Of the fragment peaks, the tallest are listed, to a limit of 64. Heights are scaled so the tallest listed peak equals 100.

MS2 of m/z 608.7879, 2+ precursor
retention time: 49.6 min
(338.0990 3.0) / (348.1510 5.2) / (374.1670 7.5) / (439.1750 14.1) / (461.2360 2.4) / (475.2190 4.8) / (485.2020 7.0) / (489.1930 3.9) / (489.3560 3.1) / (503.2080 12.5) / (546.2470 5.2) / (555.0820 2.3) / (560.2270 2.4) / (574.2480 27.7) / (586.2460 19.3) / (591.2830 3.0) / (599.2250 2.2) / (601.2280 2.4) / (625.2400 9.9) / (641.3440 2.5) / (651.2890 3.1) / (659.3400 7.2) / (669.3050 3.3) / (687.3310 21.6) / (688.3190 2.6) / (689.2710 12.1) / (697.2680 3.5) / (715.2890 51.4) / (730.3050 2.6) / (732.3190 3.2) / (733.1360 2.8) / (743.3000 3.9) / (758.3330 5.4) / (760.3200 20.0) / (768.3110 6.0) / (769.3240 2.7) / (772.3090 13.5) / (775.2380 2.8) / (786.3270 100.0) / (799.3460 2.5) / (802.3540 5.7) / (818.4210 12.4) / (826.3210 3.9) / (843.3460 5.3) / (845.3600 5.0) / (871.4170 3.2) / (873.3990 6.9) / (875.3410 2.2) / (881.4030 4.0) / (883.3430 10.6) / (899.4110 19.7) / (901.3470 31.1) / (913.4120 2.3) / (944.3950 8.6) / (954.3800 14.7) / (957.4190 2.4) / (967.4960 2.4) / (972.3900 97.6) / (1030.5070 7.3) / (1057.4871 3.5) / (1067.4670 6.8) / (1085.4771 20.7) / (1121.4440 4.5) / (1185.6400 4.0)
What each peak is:
mz,ion
818.4210,y7
1030.5070,y9
625.2400,b6
772.3090,b7
901.3470,b8
972.3900,b9
1085.4771,b10
883.3430,b8-H2O
954.3800,b9-H2O
1067.4670,b10-H2O
944.3950,a9
1057.4871,a10
348.1510,internal FEA
374.1670,internal PEF
439.1750,internal EPDP
461.2360,internal FEAI
489.1930,internal DPEF
503.2080,internal PEFE
574.2480,internal PEFEA
586.2460,internal PDPEF
687.3310,internal PEFEAI
715.2890,internal PDPEFE
ID: GEPDPEFEAIL (very high)
Mods: none
Molecular formula: C55H81N11O20
Calculated mass: 1215.5659 Da
Intensity explained: 58%
Cleavages seen: 7 of 10
Species: Homo sapiens

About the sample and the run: Species: Homo sapiens. The sample: material: pleural effusion cells; clinical group: epithelioid malignant pleural mesothelioma; extract: HLA class I peptides (W6/32 immunoprecipitation). These are peptides measured without any protease digest. Recorded on Bruker Daltonics timsTOF series.